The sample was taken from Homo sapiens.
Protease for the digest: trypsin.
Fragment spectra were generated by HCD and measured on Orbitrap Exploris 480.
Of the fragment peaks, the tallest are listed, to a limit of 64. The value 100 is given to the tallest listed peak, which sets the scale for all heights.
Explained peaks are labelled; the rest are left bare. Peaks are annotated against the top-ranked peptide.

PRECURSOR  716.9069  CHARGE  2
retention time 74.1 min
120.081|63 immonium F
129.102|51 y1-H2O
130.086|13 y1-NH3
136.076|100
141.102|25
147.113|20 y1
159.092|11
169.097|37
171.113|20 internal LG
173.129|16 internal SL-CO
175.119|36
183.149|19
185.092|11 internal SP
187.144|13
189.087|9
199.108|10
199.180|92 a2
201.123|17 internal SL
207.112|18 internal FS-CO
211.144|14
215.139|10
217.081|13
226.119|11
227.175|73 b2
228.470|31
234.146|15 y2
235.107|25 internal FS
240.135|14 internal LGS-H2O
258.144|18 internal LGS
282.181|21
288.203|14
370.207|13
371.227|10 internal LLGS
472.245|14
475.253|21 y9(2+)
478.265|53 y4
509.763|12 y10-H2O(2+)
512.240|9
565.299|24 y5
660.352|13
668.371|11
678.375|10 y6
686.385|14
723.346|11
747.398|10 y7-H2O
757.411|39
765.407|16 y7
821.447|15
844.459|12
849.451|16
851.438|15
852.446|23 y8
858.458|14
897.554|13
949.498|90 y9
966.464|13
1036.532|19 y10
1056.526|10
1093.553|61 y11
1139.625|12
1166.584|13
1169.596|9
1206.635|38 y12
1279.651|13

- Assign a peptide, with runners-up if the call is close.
  LLLGSPSSLSPFSK [0.99]

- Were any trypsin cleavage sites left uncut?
  Zero missed sites.

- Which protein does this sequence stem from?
  BCL11 transcription factor A (BCL11A, Q9H165), residues 621 to 634.

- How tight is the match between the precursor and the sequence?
  Theory gives m/z 716.9059; the error is then +1.3 ppm.